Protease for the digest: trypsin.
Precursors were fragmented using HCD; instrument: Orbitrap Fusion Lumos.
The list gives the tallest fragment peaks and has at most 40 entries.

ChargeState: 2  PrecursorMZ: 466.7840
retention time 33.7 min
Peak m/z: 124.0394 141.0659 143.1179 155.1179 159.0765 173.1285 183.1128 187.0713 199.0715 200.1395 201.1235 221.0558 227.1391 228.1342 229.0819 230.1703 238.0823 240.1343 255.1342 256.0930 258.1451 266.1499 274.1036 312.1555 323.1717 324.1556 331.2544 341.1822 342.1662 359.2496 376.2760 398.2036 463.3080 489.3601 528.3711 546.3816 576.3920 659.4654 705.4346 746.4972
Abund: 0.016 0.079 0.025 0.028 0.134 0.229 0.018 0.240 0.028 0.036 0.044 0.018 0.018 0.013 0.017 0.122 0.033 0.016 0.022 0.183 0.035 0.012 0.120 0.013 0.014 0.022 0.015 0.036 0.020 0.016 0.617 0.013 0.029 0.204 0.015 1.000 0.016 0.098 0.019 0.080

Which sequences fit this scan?
GESLGIK(+229.16), probability 99%

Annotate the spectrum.
- 546.3816: y3+
- 376.2760: y1+
- 187.0713: b2+
- 173.1285: internal-SL-CO
- 489.3601: y2+
- 256.0930: b3-H2O+
- 159.0765: a2+
- 230.1703: cleaved tag
- 274.1036: b3+
- 659.4654: y4+
- 746.4972: y5+
- 201.1235: internal-SL
- 258.1451: internal-SLG
- 183.1128: internal-SL-H2O
- 359.2496: y1-NH3+
- 240.1343: internal-SLG-H2O
- 528.3711: y3-H2O+